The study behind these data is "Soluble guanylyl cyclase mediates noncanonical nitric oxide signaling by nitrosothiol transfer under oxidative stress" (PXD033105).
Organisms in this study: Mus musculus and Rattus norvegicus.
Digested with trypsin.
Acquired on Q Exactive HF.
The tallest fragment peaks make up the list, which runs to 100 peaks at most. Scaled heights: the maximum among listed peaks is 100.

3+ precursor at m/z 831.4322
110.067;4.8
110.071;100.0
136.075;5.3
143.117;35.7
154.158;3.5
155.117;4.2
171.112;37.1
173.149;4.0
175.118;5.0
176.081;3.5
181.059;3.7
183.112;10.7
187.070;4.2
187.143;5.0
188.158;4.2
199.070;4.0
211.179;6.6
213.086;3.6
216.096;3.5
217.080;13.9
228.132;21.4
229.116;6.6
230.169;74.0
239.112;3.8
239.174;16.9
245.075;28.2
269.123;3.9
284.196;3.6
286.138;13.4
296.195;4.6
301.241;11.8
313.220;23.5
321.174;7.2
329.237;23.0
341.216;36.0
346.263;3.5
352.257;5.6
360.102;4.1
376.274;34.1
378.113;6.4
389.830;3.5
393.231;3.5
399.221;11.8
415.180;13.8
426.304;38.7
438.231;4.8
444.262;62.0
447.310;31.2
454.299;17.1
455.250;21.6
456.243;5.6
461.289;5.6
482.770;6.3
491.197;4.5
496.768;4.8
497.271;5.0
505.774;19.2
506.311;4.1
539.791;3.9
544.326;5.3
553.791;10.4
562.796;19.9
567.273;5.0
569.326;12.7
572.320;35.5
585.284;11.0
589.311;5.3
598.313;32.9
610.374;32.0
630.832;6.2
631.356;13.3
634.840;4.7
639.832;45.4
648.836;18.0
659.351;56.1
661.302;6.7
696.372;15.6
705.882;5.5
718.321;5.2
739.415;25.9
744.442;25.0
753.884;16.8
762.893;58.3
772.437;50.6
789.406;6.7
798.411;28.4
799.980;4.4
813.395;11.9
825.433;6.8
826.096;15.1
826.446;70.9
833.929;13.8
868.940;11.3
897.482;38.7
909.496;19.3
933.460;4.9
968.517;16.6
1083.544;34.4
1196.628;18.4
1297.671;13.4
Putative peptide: (tmt)-VDQSLHTNATLDAASEYAK(tmt) (prob. 99%)
Error: -8.5 ppm
Intensity explained: 69%
Cleavages seen: 18 of 18
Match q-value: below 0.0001
Source protein: Neurolysin, mitochondrial (Nln, P42676)
Position in protein: 584-602
Taxon: Rattus norvegicus
Precursor neutral mass: 2491.275 Da
Residues whose order the peaks leave open: none
Peak assignments:
110.071 → imm(H)
136.075 → imm(Y)
187.070 → int. DA
199.070 → int. SE-18
216.096 → int. QS
217.080 → int. SE
229.116 → int. LD
230.169 → whole tag
239.112 → int. HT
301.241 → a1
329.237 → b1
376.274 → y1
444.262 → b2
447.310 → y2
455.250 → b6^2
496.768 → b7-18^2
497.271 → b7-18^2 isotope
505.774 → b7^2
544.326 → a3
553.791 → b8-18^2
562.796 → b8^2
572.320 → b3
589.311 → b9-18^2
598.313 → b9^2
610.374 → y3
631.356 → a4
639.832 → b10-18^2
648.836 → b10^2
659.351 → b4
696.372 → b11-18^2
739.415 → y4
744.442 → a5
753.884 → b12-18^2
762.893 → b12^2
772.437 → b5
789.406 → b13-18^2
798.411 → b13^2
825.433 → parent-18^3
826.446 → y5
833.929 → b14^2
897.482 → y6
909.496 → b6
933.460 → b16-17^2
968.517 → y7
1083.544 → y8
1196.628 → y9
1297.671 → y10